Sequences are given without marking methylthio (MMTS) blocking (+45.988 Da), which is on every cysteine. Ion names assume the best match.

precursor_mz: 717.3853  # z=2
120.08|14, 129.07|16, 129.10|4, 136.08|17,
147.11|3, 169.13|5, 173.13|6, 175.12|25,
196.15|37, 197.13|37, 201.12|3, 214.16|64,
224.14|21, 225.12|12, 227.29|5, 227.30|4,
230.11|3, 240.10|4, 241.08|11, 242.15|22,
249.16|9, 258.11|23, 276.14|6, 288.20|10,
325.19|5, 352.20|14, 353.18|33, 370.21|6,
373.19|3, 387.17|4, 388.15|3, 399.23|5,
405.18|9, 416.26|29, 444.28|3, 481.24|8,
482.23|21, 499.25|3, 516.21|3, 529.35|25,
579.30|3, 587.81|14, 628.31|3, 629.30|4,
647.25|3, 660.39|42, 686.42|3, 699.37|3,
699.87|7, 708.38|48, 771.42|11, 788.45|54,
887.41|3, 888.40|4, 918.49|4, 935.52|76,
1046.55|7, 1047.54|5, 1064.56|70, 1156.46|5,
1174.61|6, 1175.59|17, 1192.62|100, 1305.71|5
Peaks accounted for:
175.12,y1 +R
288.20,y2 +I
416.26,y3 +Q
529.35,y4 +I
660.39,y5 +M
788.45,y6 +Q
935.52,y7 +F
1064.56,y8 +E
1192.62,y9 +Q
1305.71,y10 +I
242.15,b2 +QI
370.21,b3 +Q
499.25,b4 +E
399.23,y3-NH3
771.42,y6-NH3
918.49,y7-NH3
1046.55,y8-H2O
1047.54,y8-NH3
1174.61,y9-H2O
1175.59,y9-NH3
587.81,y9-H2O(2+)
224.14,b2-H2O
225.12,b2-NH3
352.20,b3-H2O
353.18,b3-NH3
481.24,b4-H2O
482.23,b4-NH3
628.31,b5-H2O
629.30,b5-NH3
887.41,b7-H2O
888.40,b7-NH3
214.16,a2
708.38,parent-H2O(2+)
230.11,int(QE-CO)
240.10,int(QE-H2O)
258.11,int(QE)
276.14,int(FQ)
373.19,int(QMI)
387.17,int(QEF-H2O)
405.18,int(QEF)
120.08,imm F
Proposed sequence: QIQEFQMIQIR, 99%
Modifications: none
Chemical formula: C63H104N18O18S
Calculated mass: 1432.7497 Da
Precursor error: +4.4 ppm
Intensity explained: 81%
Neutral mass: 1432.756 Da
Residues whose order the peaks leave open: none

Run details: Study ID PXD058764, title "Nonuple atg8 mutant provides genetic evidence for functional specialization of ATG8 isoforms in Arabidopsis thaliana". The sample was prepared from Arabidopsis thaliana. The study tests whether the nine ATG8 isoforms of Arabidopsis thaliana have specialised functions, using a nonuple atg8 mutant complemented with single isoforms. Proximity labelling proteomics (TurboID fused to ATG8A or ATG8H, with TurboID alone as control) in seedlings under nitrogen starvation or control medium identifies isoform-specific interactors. Proteins were proteolysed with trypsin. Peptides were fragmented with HCD and the spectra were recorded on Orbitrap Exploris 480.